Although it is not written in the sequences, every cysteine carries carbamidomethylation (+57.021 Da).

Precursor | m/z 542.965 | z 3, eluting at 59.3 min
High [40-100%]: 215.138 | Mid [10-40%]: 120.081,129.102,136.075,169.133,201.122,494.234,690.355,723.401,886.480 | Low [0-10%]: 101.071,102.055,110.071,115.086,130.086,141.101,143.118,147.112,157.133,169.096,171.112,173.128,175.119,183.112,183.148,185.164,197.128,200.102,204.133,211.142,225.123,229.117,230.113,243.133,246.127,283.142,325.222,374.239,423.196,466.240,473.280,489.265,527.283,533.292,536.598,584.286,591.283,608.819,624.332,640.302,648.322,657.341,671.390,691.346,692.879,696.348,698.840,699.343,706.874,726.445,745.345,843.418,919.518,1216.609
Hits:
#1 VGEHAPVPVKSDPVPV 0.99
Modifications: none; Monoisotopic mass: 1625.8777 Da; Explained intensity: 54%; Bonds covered: 9 of 15; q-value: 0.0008; Protein match: Dihydrolipoyl dehydrogenase (AXG93_369s1030, A0A176VSI1); Residues: 565-580; Observed mass: 1625.873 Da
Peak annotations: 102.055 imm E, 110.071 imm H, 129.102 a2, 141.101 int. AP-CO, 169.096 int. AP, 197.128 y2-H2O, 215.138 y2, 325.222 int. PVK, 423.196 b4, 466.240 a5, 494.234 b5, 527.283 int. PVKSD, 591.283 b6, 608.819 b12++, 624.332 int. PVKSDP, 657.341 b13++, 671.390 y13++, 690.355 b7, 706.874 b14++, 723.401 y7-H2O, 886.480 b9, 919.518 y9-H2O, 1216.609 b12

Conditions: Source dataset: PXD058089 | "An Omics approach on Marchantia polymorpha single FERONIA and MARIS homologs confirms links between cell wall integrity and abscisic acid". Sample organism: Marchantia polymorpha. Sample conditions: run type: fraction series; material: thallus with rhizoids; pooled conditions: Tak-1, Tak-2, Mpfer-1, Mpmri-1; extract: strong cation exchange fractionation; fraction: SCX fraction 6. The peptides result from digestion with trypsin. Spectra from Q Exactive Plus, fragmentation method HCD.